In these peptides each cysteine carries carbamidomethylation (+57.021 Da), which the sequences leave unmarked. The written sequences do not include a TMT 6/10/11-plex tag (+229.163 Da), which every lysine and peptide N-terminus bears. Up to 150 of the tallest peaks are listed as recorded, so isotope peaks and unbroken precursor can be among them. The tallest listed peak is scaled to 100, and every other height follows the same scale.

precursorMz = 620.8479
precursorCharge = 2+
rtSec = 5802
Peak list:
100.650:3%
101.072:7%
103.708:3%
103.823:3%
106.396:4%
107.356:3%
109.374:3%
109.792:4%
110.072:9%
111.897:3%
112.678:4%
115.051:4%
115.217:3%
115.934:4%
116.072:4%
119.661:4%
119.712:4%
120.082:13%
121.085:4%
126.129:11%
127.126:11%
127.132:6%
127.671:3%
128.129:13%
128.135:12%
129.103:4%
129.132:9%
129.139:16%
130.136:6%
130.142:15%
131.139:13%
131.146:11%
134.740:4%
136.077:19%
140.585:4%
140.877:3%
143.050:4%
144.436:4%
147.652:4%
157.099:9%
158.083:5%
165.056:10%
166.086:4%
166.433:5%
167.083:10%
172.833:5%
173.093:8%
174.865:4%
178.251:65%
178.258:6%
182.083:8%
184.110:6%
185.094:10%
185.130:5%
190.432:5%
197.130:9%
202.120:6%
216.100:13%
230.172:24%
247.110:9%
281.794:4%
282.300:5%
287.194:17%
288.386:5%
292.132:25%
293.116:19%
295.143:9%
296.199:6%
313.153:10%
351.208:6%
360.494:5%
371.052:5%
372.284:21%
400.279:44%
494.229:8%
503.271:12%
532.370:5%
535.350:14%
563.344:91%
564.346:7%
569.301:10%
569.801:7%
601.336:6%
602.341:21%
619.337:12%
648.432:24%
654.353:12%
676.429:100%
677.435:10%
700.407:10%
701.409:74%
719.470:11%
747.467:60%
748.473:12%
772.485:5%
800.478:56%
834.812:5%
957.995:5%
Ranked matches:
#1 GIYLAPSQY (prob. 98%)
PTMs: only the fixed ones | Theoretical neutral mass: 1239.6702 Da | Share of listed intensity explained: 53% | Backbone bonds with an ion: 6 of 8 | Protein match: Glutamate-1-semialdehyde 2,1-aminomutase (hemL, B8G2L6) | Protein positions: 393-401 | Residues whose order the peaks leave open: P6-Q8
Explained peaks: 101.072 (immonium Q); 126.129 (tag reporter); 127.126 (tag reporter); 127.132 (tag reporter); 128.129 (tag reporter); 128.135 (tag reporter); 129.132 (tag reporter); 129.139 (tag reporter); 130.136 (tag reporter); 130.142 (tag reporter); 131.139 (tag reporter); 131.146 (tag reporter); 136.077 (immonium Y); 182.083 (y1); 230.172 (tag ion); 287.194 (b1); 292.132 (y2-H2O); 293.116 (y2-NH3); 295.143 (internal-PSQ-H2O); 313.153 (internal-PSQ); 372.284 (a2); 400.279 (b2); 494.229 (y4); 535.350 (a3); 563.344 (b3); 564.346 (b3 iso1); 648.432 (a4); 676.429 (b4); 677.435 (b4 iso1); 719.470 (a5); 747.467 (b5); 748.473 (b5 iso1)

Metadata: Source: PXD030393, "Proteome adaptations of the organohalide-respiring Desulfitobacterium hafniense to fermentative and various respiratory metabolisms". organism=Desulfitobacterium hafniense DCB-2. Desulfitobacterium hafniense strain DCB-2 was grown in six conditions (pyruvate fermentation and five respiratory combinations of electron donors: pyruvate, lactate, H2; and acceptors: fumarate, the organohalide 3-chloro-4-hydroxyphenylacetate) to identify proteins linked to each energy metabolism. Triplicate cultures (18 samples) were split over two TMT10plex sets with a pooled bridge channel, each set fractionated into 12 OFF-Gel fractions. Sample details: strain: DCB-2; material: cells; extract: OFF-Gel peptide fraction; fraction: 04. Protein cleavage by trypsin. Acquisition details: instrument Orbitrap Fusion Lumos, fragmentation HCD.